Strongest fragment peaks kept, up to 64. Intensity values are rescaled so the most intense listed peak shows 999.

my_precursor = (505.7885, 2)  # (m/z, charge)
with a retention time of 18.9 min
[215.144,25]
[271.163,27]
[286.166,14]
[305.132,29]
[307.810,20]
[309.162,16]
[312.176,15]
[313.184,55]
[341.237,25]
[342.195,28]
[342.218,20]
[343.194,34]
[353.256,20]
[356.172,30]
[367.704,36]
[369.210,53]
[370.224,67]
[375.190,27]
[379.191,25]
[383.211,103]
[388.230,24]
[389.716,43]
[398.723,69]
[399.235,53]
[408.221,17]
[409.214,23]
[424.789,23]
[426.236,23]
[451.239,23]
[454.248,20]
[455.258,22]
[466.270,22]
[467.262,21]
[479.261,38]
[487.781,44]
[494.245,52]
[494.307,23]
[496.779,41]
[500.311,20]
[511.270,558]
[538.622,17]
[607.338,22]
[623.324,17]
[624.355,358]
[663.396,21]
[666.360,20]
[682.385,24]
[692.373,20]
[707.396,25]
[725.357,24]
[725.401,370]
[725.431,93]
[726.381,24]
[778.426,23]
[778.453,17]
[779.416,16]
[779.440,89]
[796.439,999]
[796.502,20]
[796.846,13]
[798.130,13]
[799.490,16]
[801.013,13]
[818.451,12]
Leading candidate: TIATIGAAHR (99%)
Mass error: -4.4 ppm
Explained intensity: 70%
Bonds covered: 7 of 9
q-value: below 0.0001
Protein: N-acetylglucosamine-6-phosphate deacetylase (CCNA_00452, A0A0H3C4P8)
Position in protein: 77-86
Organism: Caulobacter vibrioides
Peptide ends: one end was not made by the enzyme
Order not fixed by the main ion series: T1-I2, H9-R10
What each peak is: 312.176 -> y2 | 383.211 -> y3 | 454.248 -> y4 | 511.270 -> y5 | 624.355 -> y6 | 725.401 -> y7 | 796.439 -> y8 | 398.723 -> y8^2+ | 500.311 -> b5 | 494.245 -> y5-NH3 | 707.396 -> y7-H2O | 778.426 -> y8-H2O | 779.416 -> y8-NH3 | 389.716 -> y8-H2O^2+ | 369.210 -> b4-H2O | 818.451 -> b9-H2O | 496.779 -> precursor-H2O^2+ | 313.184 -> internal IGAA | 343.194 -> internal ATIG

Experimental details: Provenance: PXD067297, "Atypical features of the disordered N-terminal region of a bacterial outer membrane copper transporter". Organism of origin: Caulobacter vibrioides NA1000. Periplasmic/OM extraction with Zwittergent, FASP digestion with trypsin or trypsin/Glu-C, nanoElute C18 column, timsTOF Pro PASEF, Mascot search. Recorded for this sample: strain: NA1000; medium: PYE. Protease for the digest: trypsin. The measurements were made on timsTOF Pro.